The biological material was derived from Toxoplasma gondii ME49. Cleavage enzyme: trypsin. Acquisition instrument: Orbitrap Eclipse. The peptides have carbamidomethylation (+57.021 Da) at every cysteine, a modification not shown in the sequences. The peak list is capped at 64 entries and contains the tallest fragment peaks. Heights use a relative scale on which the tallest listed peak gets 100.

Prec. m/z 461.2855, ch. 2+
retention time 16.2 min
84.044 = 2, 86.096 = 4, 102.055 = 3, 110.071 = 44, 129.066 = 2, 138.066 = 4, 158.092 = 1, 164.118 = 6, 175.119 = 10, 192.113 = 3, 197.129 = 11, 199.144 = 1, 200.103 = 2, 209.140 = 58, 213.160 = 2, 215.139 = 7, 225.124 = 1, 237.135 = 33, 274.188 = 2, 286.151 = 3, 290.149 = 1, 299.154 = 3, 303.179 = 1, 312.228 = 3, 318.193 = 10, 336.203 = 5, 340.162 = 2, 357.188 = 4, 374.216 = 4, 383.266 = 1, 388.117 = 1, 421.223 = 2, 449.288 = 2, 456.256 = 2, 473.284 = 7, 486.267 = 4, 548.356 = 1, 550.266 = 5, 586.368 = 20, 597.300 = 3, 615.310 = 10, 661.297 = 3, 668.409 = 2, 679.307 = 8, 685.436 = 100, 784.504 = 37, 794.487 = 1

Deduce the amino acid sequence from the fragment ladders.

Converting the precursor at m/z 461.2855 (2+) to neutral mass gives 920.556 Da.

y ladder, read from the C-terminal end, beginning with water plus a proton (19.018):
y1 175.119: +156.101 = R
y2 303.179: +128.060 = Q
y3 374.216: +71.037 = A
y4 473.284: +99.068 = V
y5 586.368: +113.084 = L/I
y6 685.436: +99.068 = V
y7 784.504: +99.068 = V
From the last y ion to the intact peptide (MH+): 137.06 = H

Series: b; read from: N-terminus; start: a proton (1.007):
b2 237.135: +236.128 = a mass that would fit H + V
b3 336.203: +99.068 = V
b4 449.288: +113.085 = L/I
b5 548.356: +99.068 = V
Going from the last b ion to the whole peptide (MH+ minus water): 355.20 = a gap, not read here

The peptide comes out as HVVLVAQR, calculated mass 920.556 Da. The steps do not tell L from I, so the letters chosen there are not shown by the ladders.

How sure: 99%
Fragment annotation:
84.044,imm(Q-NH3)
86.096,imm(L/I)
110.071,imm(H)
158.092,y1-NH3
175.119,y1
199.144,int(VV)
200.103,int(AQ)
209.140,a2
213.160,int(VL)
237.135,b2
286.151,y2-NH3
303.179,y2
312.228,int(VVL)
318.193,b3-H2O
336.203,b3
357.188,y3-NH3
374.216,y3
383.266,int(VLVA)
449.288,b4
456.256,y4-NH3
473.284,y4
548.356,b5
586.368,y5
668.409,y6-NH3
685.436,y6
784.504,y7